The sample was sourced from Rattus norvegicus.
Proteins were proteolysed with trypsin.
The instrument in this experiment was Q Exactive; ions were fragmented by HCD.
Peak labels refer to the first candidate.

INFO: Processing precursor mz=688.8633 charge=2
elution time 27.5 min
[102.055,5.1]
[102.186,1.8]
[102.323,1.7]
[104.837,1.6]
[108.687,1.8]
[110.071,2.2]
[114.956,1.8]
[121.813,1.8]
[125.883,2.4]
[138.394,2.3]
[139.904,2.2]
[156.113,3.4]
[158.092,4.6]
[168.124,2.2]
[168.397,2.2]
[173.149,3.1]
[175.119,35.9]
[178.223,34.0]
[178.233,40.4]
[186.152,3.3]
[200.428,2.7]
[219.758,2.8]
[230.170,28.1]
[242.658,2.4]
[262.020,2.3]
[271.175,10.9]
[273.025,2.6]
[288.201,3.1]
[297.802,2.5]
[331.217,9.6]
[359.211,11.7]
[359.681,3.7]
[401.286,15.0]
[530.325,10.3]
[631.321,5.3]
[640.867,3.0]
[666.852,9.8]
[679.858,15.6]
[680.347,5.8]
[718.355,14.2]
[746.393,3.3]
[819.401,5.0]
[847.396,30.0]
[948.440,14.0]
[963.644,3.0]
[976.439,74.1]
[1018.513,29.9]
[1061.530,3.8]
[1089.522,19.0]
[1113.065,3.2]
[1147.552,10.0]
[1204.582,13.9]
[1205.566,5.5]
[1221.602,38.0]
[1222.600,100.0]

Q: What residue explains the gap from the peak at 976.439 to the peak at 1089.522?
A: The step is 113.083; leucine or isoleucine (L/I) has residue mass 113.084 and matches it.

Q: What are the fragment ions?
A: y1 +R 175.119; y2 +L 288.201; y3 +I 401.286; y4 +E 530.325; y6 +SE 746.393; y9 +GTN 1018.513; b1 +(+229.16)-E 359.211; b4 +GTN 631.321; b5 +S 718.355; b6 +E 847.396; b7 +E 976.439; b8 +I 1089.522; y1-NH3 158.092; y2-NH3 271.175; a1 331.217; a6 819.401; a7 948.440; a8 1061.530; parent-H2O^2 679.858; parent-NH3^2 680.347; imm(E) 102.055; tag ion 230.170

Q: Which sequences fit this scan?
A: (+229.16)-EGTNSEEILR, 0.99

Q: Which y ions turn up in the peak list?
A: y1, y2, y3, y4, y6 and y9.

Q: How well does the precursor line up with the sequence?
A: Calculated m/z: 688.8646; error: -1.9 ppm.